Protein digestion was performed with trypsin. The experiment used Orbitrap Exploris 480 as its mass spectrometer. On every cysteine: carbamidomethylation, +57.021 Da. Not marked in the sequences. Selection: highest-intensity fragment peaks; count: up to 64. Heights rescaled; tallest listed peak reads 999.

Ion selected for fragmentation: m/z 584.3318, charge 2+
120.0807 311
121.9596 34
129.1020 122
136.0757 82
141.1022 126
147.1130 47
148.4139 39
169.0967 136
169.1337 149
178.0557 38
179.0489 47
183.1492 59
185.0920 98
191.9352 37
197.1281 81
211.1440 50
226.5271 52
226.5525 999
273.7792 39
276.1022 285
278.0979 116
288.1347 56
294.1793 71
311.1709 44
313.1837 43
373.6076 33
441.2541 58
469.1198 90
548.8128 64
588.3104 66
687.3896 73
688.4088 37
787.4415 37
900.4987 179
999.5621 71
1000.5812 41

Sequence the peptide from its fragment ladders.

The precursor sits at m/z 584.3318 with charge 2+, so the neutral mass is 1166.649 Da.

The y series is read from the C-terminus and starts from water plus a proton (19.018):
y1 147.1130: +128.0952 = K
y2 294.1793: +147.0663 = F
y3 441.2541: +147.0748 = F
y4 588.3104: +147.0563 = F
y5 687.3896: +99.0792 = V
y7 900.4987: +213.1091 = possibly G + R, or N + V
y8 999.5621: +99.0634 = V
Interval from the last y ion to the full peptide (MH+): 168.09 = possibly A + P

That gives <168.09>V<213.1091>VFFFK; these steps do not settle the rest.

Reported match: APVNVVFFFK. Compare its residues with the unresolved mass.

AP weighs 168.090, for the gap of 168.09.
NV weighs 213.111, for the gap of 213.1091.
The peptide's calculated mass is 1166.649 Da.

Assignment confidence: 99%
Fragment matches: 120.0807 F immonium, 900.4987 y7, 169.0967 b2, 141.1022 a2, 129.1020 y1-H2O, 687.3896 y5, 294.1793 y2, 999.5621 y8, 588.3104 y4, 548.8128 y9(2+), 441.2541 y3, 147.1130 y1, 311.1709 internal PVN